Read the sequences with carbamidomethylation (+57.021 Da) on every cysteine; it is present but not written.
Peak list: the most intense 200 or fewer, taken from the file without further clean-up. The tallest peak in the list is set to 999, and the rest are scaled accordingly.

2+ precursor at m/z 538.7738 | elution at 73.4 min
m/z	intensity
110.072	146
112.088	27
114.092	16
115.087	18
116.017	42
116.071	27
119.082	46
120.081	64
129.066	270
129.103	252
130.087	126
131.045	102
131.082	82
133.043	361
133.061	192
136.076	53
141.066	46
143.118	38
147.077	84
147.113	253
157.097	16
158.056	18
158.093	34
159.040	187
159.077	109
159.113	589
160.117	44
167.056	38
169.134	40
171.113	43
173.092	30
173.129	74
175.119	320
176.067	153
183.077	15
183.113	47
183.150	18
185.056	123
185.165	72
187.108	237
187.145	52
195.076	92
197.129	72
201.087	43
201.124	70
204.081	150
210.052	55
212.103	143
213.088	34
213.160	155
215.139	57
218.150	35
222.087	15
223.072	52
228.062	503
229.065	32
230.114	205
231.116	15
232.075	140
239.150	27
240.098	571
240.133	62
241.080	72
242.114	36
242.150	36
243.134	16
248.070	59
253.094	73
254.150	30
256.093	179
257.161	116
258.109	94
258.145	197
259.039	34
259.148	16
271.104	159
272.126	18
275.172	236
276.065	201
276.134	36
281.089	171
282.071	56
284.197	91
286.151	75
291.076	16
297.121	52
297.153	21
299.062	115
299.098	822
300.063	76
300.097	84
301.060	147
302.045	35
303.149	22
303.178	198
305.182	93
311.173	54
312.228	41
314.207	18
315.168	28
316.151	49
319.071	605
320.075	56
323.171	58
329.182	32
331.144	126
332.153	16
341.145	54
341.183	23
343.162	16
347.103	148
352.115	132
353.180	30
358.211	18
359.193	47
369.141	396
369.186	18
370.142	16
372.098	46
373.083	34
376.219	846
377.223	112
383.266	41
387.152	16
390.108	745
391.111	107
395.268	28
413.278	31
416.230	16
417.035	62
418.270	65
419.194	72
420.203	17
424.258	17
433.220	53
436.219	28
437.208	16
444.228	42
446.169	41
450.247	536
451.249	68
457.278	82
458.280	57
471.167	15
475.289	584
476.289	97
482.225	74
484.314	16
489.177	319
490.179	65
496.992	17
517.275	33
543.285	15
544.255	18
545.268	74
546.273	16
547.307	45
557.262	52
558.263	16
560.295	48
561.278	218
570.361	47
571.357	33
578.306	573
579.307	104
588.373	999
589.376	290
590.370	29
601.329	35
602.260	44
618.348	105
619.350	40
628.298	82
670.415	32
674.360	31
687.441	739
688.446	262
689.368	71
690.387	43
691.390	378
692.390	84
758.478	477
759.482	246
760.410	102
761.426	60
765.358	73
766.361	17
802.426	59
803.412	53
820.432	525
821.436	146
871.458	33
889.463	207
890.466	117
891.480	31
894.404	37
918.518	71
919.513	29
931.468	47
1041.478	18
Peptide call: [Carbamyl]-DCAVIVTQK, probability 99%
Molecular formula: C44H77N13O16S
Theoretical neutral mass: 1075.5332 Da
Backbone bonds with an ion: 8 of 8
Source protein: Proteasome subunit alpha type-6 (PSMA6, P60900)
Location: 46-54
Taxon: Homo sapiens
Measured neutral mass: 1075.533 Da
Fragment assignments:
- 129.10: y1-H2O
- 130.09: y1-NH3
- 131.05: a1
- 133.04: C(cam) immonium
- 147.11: y1
- 159.04: b1
- 257.16: y2-H2O
- 258.15: y2-NH3
- 259.15: y2-NH3+i
- 275.17: y2
- 284.20: internal-AVI
- 291.08: a2
- 301.06: b2-H2O
- 311.17: internal-VTQ-H2O
- 312.23: internal-VIV
- 314.21: internal-IVT
- 319.07: b2
- 320.08: b2+i
- 329.18: internal-VTQ
- 331.14: internal-CAV
- 358.21: y3-H2O
- 359.19: y3-NH3
- 372.10: b3-H2O
- 376.22: y3
- 377.22: y3+i
- 383.27: internal-AVIV
- 390.11: b3
- 391.11: b3+i
- 413.28: internal-VIVT
- 444.23: internal-CAVI
- 457.28: y4-H2O
- 471.17: b4-H2O
- 475.29: y4
- 476.29: y4+i
- 489.18: b4
- 490.18: b4+i
- 570.36: y5-H2O
- 588.37: y5
- 589.38: y5+i
- 602.26: b5
- 670.42: y6-NH3
- 687.44: y6
- 688.45: y6+i
- 758.48: y7
- 759.48: y7+i
- 918.52: y8
- 919.51: y8+i

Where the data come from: The sample under study is from Homo sapiens. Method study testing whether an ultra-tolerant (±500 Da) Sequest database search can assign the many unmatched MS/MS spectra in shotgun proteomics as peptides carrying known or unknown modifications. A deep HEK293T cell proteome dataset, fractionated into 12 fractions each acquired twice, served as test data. The sample: strain: HEK293T; material: cells; method: Q Exactive, data-dependent MS/MS. Proteolytic enzyme: trypsin. Spectra were acquired by HCD fragmentation.